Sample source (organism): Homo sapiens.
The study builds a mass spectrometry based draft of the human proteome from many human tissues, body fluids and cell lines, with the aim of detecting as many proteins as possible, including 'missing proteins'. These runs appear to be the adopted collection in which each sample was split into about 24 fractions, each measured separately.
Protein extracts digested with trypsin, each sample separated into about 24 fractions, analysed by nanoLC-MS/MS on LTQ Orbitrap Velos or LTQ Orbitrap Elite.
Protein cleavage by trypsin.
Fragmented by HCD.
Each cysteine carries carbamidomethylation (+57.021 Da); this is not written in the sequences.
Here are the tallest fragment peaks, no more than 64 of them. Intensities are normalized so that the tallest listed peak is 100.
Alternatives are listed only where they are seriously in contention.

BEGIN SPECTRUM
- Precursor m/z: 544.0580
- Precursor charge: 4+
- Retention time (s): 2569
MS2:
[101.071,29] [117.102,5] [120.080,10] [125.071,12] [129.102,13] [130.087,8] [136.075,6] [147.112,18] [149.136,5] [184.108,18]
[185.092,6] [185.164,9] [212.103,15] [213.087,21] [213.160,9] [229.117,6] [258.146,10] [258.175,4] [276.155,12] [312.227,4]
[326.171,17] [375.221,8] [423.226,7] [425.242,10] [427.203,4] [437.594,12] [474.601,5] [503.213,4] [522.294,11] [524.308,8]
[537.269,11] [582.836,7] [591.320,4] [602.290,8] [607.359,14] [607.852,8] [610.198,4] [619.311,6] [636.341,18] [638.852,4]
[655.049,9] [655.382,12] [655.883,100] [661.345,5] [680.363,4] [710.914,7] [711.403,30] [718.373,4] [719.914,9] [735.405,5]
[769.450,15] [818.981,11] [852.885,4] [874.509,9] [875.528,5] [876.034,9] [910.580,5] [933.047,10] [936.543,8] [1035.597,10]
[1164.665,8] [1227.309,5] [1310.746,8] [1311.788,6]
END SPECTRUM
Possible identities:
1. NPPDIVVQPGHIRLYVVEK | 99%
Chemical formula: C100H161N27O27 | Calculated monoisotopic mass: 2172.2055 Da | Mass error: -1.2 ppm | Explained intensity: 75% | Bond coverage: 11 of 18
Fragment matches:
- 147.11: y1
- 276.16: y2
- 375.22: y3
- 607.36: y10++
- 1310.75: y11
- 655.88: y11++
- 437.59: y11+++
- 719.91: y12++
- 769.45: y13++
- 818.98: y14++
- 875.53: y15++
- 933.05: y16++
- 212.10: b2
- 537.27: b5
- 636.34: b6
- 735.41: b7
- 129.10: y1-H2O
- 130.09: y1-NH3
- 258.15: y2-H2O
- 710.91: y12-H2O++
- 711.40: y12-NH3++
- 619.31: b6-NH3
- 718.37: b7-NH3
- 184.11: a2
- 185.09: internal-PD-CO
- 185.16: internal-IV-CO
- 213.09: internal-PD
- 213.16: internal-IV
- 229.12: internal-DI
- 312.23: internal-IVV
- 326.17: internal-PDI
- 423.23: internal-PPDI
- 425.24: internal-PDIV
- 522.29: internal-PPDIV
- 524.31: internal-PDIVV
- 101.07: immonium Q
- 136.08: immonium Y
- 876.03: y15++ 13C